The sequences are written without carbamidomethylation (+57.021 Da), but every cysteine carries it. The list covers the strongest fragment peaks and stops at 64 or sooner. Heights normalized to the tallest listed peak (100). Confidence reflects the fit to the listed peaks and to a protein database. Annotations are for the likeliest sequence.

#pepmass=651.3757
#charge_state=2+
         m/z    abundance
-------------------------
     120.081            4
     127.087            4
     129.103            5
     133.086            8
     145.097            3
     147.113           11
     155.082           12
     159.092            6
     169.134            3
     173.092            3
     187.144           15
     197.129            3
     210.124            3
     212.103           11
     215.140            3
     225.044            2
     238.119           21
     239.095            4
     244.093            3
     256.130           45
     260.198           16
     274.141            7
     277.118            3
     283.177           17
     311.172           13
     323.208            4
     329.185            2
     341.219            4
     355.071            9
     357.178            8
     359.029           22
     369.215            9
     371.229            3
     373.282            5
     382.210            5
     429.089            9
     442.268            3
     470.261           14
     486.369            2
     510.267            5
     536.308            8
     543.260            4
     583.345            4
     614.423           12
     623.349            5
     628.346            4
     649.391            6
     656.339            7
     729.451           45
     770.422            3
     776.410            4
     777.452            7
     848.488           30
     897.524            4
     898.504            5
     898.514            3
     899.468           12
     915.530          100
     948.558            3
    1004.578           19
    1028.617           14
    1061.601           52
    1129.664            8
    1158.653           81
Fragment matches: y1-H2O (129.103); a2 (145.097); y1 (147.113); b2-H2O (155.082); Imm-W (159.092); b2 (173.092); int. N(deam)GA (244.093); b3-H2O (256.130); y2 (260.198); b3 (274.141); int. N(deam)GAL (357.178); b4-H2O (369.215); y3 (373.282); y4 (486.369); y6 (614.423); y7 (729.451); y8-NH3 (898.504); y8 (915.530); y9 (1028.617); y10 (1129.664)
Sequence: ATTIWN(deam)GALILK [secure]
Chemical formula: C61H100N14O17 | Explained intensity: 41% | Cleavages seen: 9 of 11 | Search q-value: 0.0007 | Order taken from the database: A1-T2, G7-A8

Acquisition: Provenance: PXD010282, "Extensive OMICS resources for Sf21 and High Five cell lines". The study covers Spodoptera frugiperda and Trichoplusia ni. Conditions of this sample: strain: High Five; material: cells; extract: tryptic peptides, high pH reversed-phase prefractionated; method: MaxQuant Andromeda peak list, HCD FTMS. The protein sample was treated with trypsin for digestion. Where isotope peaks gave a fragment's charge, it was converted to its singly charged m/z.